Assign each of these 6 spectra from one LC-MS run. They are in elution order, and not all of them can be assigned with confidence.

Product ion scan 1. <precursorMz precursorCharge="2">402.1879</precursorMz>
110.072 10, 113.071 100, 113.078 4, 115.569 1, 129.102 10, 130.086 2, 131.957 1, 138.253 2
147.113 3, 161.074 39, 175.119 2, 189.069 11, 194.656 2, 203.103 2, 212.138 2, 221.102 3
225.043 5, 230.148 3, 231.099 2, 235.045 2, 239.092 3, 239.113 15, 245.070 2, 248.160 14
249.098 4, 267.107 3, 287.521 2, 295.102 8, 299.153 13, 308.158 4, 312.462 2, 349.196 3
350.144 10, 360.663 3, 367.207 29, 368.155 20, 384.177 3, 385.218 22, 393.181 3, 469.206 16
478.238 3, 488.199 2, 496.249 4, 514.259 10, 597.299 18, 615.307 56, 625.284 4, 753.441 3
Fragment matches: 110.07: Imm-H, 129.10: y1-H2O, 130.09: y1-NH3, 147.11: y1, 161.07: a2, 189.07: b2, 221.10: int(HT-H2O), 230.15: y2-H2O, 239.11: int(HT), 248.16: y2, 249.10: int(EH-H2O), 267.11: int(EH), 299.15: y5-H2O^2, 308.16: y5^2, 350.14: int(TEH-H2O), 367.21: y3-H2O, 368.16: int(TEH), 385.22: y3, 393.18: parent-H2O^2, 469.21: int(TEHT), 496.25: y4-H2O, 514.26: y4, 597.30: y5-H2O, 615.31: y5
Shortlist:
- GMTEHTK: 99%
Modifications: none
Elemental formula: C32H54N10O12S
Species: Homo sapiens
Neutral mass: 802.361 Da

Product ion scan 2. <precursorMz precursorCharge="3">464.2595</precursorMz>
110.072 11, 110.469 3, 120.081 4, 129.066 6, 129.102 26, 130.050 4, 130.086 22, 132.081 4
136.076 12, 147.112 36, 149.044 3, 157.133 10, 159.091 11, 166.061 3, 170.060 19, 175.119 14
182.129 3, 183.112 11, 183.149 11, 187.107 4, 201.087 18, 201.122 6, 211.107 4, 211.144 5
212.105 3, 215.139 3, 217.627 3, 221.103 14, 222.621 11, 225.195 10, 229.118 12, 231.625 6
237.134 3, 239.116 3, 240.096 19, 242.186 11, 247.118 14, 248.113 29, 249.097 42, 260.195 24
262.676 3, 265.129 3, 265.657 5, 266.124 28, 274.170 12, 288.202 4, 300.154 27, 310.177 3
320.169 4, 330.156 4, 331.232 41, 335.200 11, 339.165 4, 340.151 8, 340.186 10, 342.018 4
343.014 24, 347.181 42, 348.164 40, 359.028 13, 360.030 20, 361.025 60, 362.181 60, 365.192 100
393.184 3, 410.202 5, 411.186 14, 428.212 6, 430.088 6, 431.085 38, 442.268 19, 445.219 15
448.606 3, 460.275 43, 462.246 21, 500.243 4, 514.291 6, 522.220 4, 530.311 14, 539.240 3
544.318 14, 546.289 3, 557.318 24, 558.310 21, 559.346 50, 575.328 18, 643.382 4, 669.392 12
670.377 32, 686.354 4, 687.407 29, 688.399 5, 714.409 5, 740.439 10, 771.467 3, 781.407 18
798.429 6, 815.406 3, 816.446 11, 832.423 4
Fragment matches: 110.07: Imm-H, 129.10: y1-H2O, 130.09: y1-NH3, 147.11: y1, 183.15: int(PL-CO), 201.09: int(EA), 201.12: int(VE-CO), 211.11: int(VE-H2O), 211.14: int(PL), 222.62: b4-H2O^2, 229.12: int(VE), 231.63: b4^2, 237.13: int(HV), 242.19: y2-H2O, 248.11: b2-H2O, 249.10: b2-NH3, 260.20: y2, 266.12: b2, 300.15: int(VEA), 331.23: y3, 335.20: y6-H2O^2, 340.19: int(PLE), 347.18: b3-H2O, 348.16: b3-NH3, 365.19: b3, 428.21: int(QVEA), 442.27: y4-H2O, 445.22: b4-NH3, 460.28: y4, 462.25: b4, 557.32: b5-H2O, 559.35: y5, 575.33: b5, 669.39: y6-H2O, 670.38: y6-NH3, 686.35: b6-H2O, 687.41: y6, 798.43: y7-H2O, 815.41: b7-NH3, 816.45: y7, 832.42: b7
Shortlist:
- QHVPLEQVEALK: 99%
Modifications: none
Elemental formula: C62H103N17O19
Species: Homo sapiens
Neutral mass: 1389.757 Da

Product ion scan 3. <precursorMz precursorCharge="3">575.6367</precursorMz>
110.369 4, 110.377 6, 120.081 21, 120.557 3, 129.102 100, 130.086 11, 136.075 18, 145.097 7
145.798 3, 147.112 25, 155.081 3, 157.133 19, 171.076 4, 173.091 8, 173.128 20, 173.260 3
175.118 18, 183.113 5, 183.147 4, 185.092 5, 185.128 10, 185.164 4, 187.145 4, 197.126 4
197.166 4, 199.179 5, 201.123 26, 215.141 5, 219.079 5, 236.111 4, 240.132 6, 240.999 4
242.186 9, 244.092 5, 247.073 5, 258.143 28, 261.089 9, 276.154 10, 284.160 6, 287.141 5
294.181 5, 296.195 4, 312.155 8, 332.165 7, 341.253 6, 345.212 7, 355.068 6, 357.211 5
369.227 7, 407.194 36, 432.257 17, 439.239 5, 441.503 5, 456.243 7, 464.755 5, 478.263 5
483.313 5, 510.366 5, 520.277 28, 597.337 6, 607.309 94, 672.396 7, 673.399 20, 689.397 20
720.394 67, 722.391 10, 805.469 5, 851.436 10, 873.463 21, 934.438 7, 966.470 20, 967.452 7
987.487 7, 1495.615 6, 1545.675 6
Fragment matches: 129.10: y1-H2O, 130.09: y1-NH3, 147.11: y1, 173.13: int(VT-CO), 183.11: int(VT-H2O), 201.12: int(VT), 219.08: int(DM-CO), 242.19: b2, 244.09: int(QD), 247.07: int(DM), 258.14: y2-H2O, 261.09: int(ME), 276.15: y2, 332.17: int(MLS), 341.25: b3, 407.19: y3, 520.28: y4, 607.31: y5, 720.39: y6, 851.44: y7, 873.46: b8, 987.49: b9-NH3
Shortlist:
- IKVTTSQDMLSIMEK at M+1: 90%
Modifications: none
Elemental formula: C73H130N18O25S2
Species: Homo sapiens
Neutral mass: 1723.888 Da (M+1 peak)

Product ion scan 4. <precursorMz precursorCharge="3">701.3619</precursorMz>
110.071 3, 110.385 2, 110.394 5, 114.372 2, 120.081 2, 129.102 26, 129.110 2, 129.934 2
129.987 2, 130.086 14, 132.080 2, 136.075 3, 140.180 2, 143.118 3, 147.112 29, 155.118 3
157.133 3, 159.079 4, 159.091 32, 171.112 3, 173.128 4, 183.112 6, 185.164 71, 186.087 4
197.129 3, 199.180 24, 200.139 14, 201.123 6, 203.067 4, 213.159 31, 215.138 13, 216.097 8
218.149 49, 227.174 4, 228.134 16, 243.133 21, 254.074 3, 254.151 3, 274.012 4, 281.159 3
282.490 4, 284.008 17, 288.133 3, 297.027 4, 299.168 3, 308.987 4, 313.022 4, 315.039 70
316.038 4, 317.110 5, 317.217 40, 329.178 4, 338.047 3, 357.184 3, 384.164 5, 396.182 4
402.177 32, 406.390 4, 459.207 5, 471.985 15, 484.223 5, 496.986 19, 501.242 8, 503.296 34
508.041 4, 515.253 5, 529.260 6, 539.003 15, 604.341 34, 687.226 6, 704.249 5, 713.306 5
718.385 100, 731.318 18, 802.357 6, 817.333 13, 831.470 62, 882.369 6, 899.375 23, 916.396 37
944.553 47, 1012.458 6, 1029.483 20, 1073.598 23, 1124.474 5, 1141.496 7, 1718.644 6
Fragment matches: 129.10: y1-H2O, 130.09: y1-NH3, 143.12: int(VA-CO), 147.11: y1, 159.09: Imm-W, 171.11: int(VA), 185.16: a2, 186.09: int(AN), 199.18: int(LI-CO), 200.14: y2-H2O, 201.12: y2-NH3, 203.07: int(N[Deamidated]S), 213.16: b2, 215.14: int(LE-CO), 216.10: int(NT), 218.15: y2, 227.17: int(LI), 228.13: int(NL), 243.13: int(LE), 288.13: int(TW), 299.17: int(ANL), 317.11: int(SNN[Deamidated]), 317.22: y3, 384.16: int(NTW-H2O), 402.18: int(NTW), 501.24: int(NTWV), 503.30: y4, 529.26: b5, 604.34: y5, 713.31: b7-H2O, 718.39: y6, 731.32: b7, 802.36: b8, 831.47: y7, 899.38: b9-NH3, 916.40: b9, 944.55: y8, 1012.46: b10-NH3, 1029.48: b10, 1073.60: y9, 1141.50: b11-NH3
Shortlist:
- VLSNN[Deamidated]SDANLELINTWVAK: 55%
- VLSN[Deamidated]NSDANLELINTWVAK: 40%
Species: Homo sapiens
Neutral mass: 2101.064 Da

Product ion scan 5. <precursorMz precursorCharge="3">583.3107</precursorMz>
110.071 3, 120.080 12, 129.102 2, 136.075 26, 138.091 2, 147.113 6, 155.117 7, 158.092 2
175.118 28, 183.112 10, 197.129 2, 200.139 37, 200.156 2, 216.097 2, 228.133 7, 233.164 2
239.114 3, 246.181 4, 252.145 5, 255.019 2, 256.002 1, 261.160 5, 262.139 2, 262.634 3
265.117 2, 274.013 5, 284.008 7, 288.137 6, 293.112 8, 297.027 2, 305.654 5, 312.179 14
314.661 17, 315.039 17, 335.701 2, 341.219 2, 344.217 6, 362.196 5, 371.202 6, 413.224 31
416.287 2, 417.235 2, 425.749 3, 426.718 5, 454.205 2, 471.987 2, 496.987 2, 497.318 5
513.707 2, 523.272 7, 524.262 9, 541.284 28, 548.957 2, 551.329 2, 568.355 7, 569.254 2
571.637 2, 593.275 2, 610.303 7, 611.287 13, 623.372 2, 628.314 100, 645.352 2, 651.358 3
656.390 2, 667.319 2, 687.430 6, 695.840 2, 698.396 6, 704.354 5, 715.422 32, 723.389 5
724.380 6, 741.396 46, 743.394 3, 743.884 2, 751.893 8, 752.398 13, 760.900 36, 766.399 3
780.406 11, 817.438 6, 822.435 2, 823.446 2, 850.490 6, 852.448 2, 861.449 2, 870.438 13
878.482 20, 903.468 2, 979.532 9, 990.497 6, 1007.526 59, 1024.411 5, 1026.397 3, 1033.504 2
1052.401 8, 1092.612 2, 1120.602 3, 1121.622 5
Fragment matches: 110.07: Imm-H, 120.08: Imm-F, 136.08: Imm-Y, 158.09: y1-NH3, 175.12: y1, 200.14: a2, 216.10: int(SQ), 228.13: b2, 239.11: int(TH), 262.14: y4-H2O^2, 262.63: y4-NH3^2, 265.12: int(YE-CO), 293.11: int(YE), 305.65: y5-H2O^2, 312.18: y2, 314.66: y5^2, 341.22: b3, 362.20: y6-H2O^2, 371.20: y6^2, 413.22: y3, 426.72: y7-H2O^2, 454.21: int(SQTH), 497.32: b4, 523.27: y4-H2O, 541.28: y4, 551.33: b5-NH3, 568.36: b5, 610.30: y5-H2O, 611.29: y5-NH3, 628.31: y5, 687.43: a6, 695.84: y11-NH3^2, 698.40: b6-NH3, 704.35: y11^2, 715.42: b6, 723.39: y6-H2O, 741.40: y6, 751.89: y12-H2O^2, 752.40: y12-H2O^2+i, 760.90: y12^2, 817.44: y13^2, 850.49: a7, 870.44: y7, 878.48: b7, 979.53: a8, 990.50: b8-NH3, 1007.53: b8, 1033.50: y8, 1092.61: a9, 1120.60: b9
Shortlist:
- NLLRAFYELSQTHR: 99%
Modifications: none
Elemental formula: C78H122N24O22
Species: Homo sapiens
Neutral mass: 1746.910 Da

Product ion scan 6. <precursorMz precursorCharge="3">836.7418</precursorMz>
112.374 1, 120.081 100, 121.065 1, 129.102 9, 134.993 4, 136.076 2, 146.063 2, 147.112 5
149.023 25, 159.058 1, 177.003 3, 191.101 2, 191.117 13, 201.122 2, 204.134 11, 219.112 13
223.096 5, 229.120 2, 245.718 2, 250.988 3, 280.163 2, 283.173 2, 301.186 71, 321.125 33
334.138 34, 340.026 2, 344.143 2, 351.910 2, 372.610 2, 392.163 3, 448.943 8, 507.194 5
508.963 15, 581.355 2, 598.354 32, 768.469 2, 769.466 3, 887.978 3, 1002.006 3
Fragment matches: 120.08: Imm-F, 129.10: y1-H2O, 136.08: Imm-Y, 146.06: a1, 147.11: y1, 191.12: int(FA-CO), 201.12: int(TV), 204.13: y2, 219.11: int(FA), 229.12: int(DL), 283.17: y3-H2O, 301.19: y3, 321.13: b2, 334.14: int(FAD), 344.14: int(DLD), 392.16: b3, 507.19: b4, 598.35: y6
Shortlist:
- [Acetyl]-MFADLDYDIEEDKLGIPTVPGK: 90%
Modifications: acetylation on the N-terminus
Elemental formula: C113H174N24O38S
Species: Homo sapiens
Neutral mass: 2507.204 Da

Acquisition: Taxon: Homo sapiens. The peptides come from proteins digested with trypsin. Fragmentation by HCD.